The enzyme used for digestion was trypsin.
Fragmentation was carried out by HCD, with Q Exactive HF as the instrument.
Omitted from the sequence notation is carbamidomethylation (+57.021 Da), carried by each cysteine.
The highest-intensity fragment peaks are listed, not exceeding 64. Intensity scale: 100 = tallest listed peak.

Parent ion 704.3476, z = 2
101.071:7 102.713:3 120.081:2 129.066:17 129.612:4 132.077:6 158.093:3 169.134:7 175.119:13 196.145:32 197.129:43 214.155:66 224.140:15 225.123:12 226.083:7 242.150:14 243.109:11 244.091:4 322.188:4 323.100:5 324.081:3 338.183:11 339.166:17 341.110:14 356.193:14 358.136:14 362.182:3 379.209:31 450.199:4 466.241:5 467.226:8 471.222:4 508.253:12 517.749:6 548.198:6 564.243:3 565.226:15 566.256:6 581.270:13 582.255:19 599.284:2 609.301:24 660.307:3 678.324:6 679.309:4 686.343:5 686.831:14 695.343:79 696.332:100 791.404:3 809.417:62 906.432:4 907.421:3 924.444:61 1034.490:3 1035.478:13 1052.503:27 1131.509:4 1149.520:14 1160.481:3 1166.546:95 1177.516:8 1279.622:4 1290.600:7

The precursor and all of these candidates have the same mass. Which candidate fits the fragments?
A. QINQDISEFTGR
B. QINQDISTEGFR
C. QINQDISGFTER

B fits best.

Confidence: 0.99
Interpreted peaks: 696.332 -> y6; 1166.546 -> y10; 695.343 -> p-18^2; 214.155 -> a2; 809.417 -> y7; 924.444 -> y8; 379.209 -> y3; 1052.503 -> y9; 609.301 -> y5; 582.255 -> b5-17; 339.166 -> b3-17; 224.140 -> b2-18; 242.150 -> b2; 358.136 -> int. NQD; 1149.520 -> y10-17; 356.193 -> b3; 175.119 -> y1; 581.270 -> b5-18; 1035.478 -> y9-17; 508.253 -> y4; 225.123 -> b2-17; 243.109 -> int. NQ; 338.183 -> b3-18; 467.226 -> b4-17; 101.071 -> a1; 678.324 -> y6-18; 517.749 -> y9-18^2; 466.241 -> b4-18; 244.091 -> int. QD; 906.432 -> y8-18; 679.309 -> y6-17; 1279.622 -> y11; 471.222 -> int. INQD; 322.188 -> y2; 1034.490 -> y9-18; 362.182 -> y3-17; 907.421 -> y8-17; 791.404 -> y7-18; 158.093 -> y1-17; 599.284 -> b5; 120.081 -> immonium F